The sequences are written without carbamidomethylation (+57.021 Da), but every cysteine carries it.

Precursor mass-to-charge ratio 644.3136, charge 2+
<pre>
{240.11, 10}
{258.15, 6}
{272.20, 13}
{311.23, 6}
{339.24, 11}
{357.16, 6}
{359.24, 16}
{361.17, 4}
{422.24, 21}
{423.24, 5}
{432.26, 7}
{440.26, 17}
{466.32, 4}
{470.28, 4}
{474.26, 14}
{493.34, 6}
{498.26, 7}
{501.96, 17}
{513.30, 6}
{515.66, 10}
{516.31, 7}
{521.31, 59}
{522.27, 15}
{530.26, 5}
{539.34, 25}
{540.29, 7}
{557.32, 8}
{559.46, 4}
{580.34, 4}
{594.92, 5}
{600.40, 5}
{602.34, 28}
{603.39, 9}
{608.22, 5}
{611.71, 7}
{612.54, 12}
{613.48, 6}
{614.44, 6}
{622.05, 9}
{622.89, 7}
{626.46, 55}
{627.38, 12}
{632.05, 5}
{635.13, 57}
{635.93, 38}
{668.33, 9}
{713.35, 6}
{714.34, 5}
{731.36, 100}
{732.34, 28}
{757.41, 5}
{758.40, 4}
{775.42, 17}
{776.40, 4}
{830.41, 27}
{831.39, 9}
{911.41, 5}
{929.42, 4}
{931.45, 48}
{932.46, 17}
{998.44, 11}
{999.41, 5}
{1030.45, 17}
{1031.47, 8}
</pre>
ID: EQVTVEQDSPR
How sure: high, 99%
Monoisotopic mass: 1286.6103 Da
Observed mass: 1286.613 Da
Stretches of unproven order: E1-Q2, P10-R11
Explained peaks: 240.11 (b2-H2O), 258.15 (b2), 272.20 (y2), 339.24 (b3-H2O), 357.16 (b3), 359.24 (y3), 440.26 (b4-H2O), 466.32 (y8²⁺), 474.26 (y4), 539.34 (b5-H2O), 557.32 (b5), 602.34 (y5), 603.39 (y5 13C), 635.13 (prec-H2O²⁺), 668.33 (b6-H2O), 713.35 (y6-H2O), 731.36 (y6), 732.34 (y6 13C), 830.41 (y7), 831.39 (y7 13C), 911.41 (b8-H2O), 929.42 (b8), 931.45 (y8), 932.46 (y8 13C), 998.44 (b9-H2O), 1030.45 (y9), 1031.47 (y9 13C)

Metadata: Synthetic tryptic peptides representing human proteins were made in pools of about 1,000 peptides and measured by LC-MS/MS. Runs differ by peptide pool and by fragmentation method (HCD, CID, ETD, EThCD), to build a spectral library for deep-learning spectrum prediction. Sample conditions: run type: standard; material: synthetic tryptic peptide pool. Recorded with CID fragmentation (instrument: Orbitrap Fusion ETD). The fragment scans are low resolution (about ±0.5 m/z). Origin: chemical peptide synthesis.